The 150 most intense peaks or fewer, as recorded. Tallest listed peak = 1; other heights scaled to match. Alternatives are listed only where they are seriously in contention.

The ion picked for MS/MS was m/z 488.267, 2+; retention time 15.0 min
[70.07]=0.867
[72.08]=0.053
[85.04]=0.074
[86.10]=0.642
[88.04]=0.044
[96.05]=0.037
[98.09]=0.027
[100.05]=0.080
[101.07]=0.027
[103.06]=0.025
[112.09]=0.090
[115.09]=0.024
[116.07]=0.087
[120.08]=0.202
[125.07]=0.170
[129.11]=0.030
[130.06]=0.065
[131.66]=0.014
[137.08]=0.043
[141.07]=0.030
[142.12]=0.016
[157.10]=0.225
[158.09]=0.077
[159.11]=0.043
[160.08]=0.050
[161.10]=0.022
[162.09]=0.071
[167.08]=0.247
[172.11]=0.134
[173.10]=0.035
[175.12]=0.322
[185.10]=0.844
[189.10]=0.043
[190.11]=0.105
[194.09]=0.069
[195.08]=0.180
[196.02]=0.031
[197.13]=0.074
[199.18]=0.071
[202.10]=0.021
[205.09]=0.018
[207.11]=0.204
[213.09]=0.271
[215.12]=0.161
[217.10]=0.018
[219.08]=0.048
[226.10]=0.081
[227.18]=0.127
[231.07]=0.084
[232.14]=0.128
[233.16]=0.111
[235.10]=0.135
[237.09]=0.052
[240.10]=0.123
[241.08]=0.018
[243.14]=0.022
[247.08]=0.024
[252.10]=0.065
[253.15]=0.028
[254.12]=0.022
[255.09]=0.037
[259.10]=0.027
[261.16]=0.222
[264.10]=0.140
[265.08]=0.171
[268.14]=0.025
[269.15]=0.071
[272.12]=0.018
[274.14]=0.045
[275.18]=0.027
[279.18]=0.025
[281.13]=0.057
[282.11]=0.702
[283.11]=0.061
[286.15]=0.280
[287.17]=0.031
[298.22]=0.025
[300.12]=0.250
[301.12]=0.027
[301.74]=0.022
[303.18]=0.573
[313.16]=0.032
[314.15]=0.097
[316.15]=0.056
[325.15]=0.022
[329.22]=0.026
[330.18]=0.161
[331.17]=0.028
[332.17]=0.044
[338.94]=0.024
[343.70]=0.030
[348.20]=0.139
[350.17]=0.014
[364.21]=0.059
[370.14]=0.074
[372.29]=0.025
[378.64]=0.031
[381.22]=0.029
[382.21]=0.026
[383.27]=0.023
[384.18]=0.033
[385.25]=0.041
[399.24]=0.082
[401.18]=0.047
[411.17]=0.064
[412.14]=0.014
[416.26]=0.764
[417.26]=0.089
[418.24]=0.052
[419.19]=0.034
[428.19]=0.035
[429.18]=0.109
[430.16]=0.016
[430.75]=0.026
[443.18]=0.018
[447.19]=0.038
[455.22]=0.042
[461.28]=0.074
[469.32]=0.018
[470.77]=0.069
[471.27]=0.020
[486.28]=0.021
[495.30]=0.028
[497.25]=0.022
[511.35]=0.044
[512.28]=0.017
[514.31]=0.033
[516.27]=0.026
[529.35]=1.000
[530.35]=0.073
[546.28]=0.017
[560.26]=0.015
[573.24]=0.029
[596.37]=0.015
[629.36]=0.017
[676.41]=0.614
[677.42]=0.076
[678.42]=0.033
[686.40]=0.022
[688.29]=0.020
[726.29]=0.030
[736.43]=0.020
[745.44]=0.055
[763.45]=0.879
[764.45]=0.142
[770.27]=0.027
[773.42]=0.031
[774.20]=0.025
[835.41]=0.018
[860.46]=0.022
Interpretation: DPSFLIAGR [secure]
Matched intensity: 66%
Cleavages seen: 8 of 8
Source protein: Dihydrolipoamide acetyltransferase component of pyruvate dehydrogenase complex (551631, A0A7M7R8J0)
Position in protein: 605-613
Specificity: one end was not made by the enzyme
Order taken from the database: none
Matched peaks: [(70.07, "imm(P)"), (86.10, "imm(L/I)"), (88.04, "a1"), (112.09, "imm(R-NH3)"), (120.08, "imm(F)"), (129.11, "imm(R)"), (158.09, "y1-NH3"), (175.12, "y1"), (185.10, "a2"), (195.08, "b2-H2O"), (199.18, "internal LI-CO"), (213.09, "b2"), (215.12, "y2-NH3"), (227.18, "internal LI"), (232.14, "y2"), (233.16, "internal FL-CO"), (261.16, "internal FL"), (272.12, "a3"), (282.11, "b3-H2O"), (283.11, "b3-H2O 13C"), (286.15, "y3-NH3"), (298.22, "internal LIA"), (300.12, "b3"), (303.18, "y3"), (399.24, "y4-NH3"), (416.26, "y4"), (417.26, "y4 13C"), (419.19, "a4"), (429.18, "b4-H2O"), (430.75, "y8^2"), (447.19, "b4"), (461.28, "internal SFLI"), (529.35, "y5"), (530.35, "y5 13C"), (560.26, "b5"), (629.36, "internal PSFLIA"), (676.41, "y6"), (677.42, "y6 13C"), (678.42, "y6 13C2"), (745.44, "y7-H2O"), (763.45, "y7"), (764.45, "y7 13C")]

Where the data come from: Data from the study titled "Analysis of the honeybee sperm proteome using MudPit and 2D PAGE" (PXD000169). Organism: Apis mellifera. Recorded for this sample: material: sperm; time: adult male, 2-3 weeks after emergence; method: MudPIT, strong cation exchange then C18, Agilent QTOF. The proteins had been digested by trypsin.